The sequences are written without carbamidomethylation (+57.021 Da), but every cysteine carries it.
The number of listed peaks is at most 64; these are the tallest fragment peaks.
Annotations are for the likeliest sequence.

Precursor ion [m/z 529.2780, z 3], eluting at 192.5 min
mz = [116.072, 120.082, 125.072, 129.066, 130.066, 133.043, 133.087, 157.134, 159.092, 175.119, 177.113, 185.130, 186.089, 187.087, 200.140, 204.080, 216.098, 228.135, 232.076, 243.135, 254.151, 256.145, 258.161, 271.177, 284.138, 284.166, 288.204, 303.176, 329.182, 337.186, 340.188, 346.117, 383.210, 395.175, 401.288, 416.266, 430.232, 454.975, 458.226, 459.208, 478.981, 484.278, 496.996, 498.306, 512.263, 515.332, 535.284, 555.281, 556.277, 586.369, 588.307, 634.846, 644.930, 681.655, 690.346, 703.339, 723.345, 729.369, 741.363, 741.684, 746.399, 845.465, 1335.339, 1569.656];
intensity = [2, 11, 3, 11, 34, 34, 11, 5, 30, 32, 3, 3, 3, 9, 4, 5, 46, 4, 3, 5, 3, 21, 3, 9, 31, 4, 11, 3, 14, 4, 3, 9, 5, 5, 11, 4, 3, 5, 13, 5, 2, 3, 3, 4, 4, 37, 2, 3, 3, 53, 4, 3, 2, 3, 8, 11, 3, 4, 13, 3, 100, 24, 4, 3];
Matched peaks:
  746.399 y6
  586.369 y5
  216.098 b2
  515.332 y4
  133.043 immonium C(cam)
  175.119 y1
  284.138 int(PW)
  159.092 immonium W
  845.465 y7
  256.145 int(PW-28)
  329.182 b3
  741.363 b6
  458.226 b4
  288.204 y2
  401.288 y3
  271.177 y2-17
  346.117 int(CAN)
  383.210 int(PWV)
  204.080 int(CA-28)
  243.135 int(IE)
  200.140 int(NI-28)
  729.369 y6-17
  228.135 int(NI)
  498.306 y4-17
  232.076 int(CA)
  186.089 int(AN)
  723.345 b6-18
  430.232 a4
  555.281 b5
  340.188 int(IEP)
Sequences that fit:
  TNIEPWVCANIIR: 99%
Error: +2.5 ppm; Matched intensity: 74%; Bonds covered: 11 of 12; From protein: S1 RNA-binding domain-containing protein 1 (SRBD1, Q8N5C6); Organism: Homo sapiens; Residues the ladder does not order: T1-N2

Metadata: Sample organism: Homo sapiens. Recorded for this sample: strain: HEK293T; material: cells; method: Q Exactive, data-dependent MS/MS. Proteolysis: trypsin. Fragmentation used: HCD.